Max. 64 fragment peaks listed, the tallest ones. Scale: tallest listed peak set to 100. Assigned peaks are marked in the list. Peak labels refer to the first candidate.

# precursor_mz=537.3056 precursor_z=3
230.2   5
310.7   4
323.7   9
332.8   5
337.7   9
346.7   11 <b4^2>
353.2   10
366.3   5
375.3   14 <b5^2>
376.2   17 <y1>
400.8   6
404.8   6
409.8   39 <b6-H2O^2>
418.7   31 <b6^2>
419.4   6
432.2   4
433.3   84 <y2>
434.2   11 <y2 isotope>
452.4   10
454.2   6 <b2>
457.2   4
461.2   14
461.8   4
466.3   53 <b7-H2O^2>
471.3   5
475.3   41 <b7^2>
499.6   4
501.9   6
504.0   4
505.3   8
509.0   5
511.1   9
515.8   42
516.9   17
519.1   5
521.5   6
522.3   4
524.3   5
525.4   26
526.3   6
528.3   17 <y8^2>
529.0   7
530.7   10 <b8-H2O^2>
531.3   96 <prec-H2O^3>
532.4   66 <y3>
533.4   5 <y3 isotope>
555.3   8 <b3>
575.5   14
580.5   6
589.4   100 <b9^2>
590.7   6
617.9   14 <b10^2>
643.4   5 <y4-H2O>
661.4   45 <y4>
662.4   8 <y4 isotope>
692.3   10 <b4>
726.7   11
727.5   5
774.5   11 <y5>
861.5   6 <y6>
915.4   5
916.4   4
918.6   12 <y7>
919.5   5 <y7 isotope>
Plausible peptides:
  [TMT6plex]-SHTHGSLEVGK[TMT6plex] [99%]
Mods: a TMT 6/10/11-plex tag on the N-terminus and a TMT 6/10/11-plex tag on K11 | Calculated monoisotopic mass: 1608.8989 Da | Intensity explained: 70% | Measured neutral mass: 1608.895 Da

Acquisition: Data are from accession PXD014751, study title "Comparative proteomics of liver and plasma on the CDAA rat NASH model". Species of origin: Rattus norvegicus. Recorded for this sample: strain: Han Wistar (RjHan:WI); time: 12 weeks on diet; diet: CDAA and CSAA animals mixed in one TMT plex. Digestion protease: trypsin. Note that the data were acquired on Orbitrap Fusion Lumos with CID fragmentation. Fragment m/z values are accurate only to about 0.5.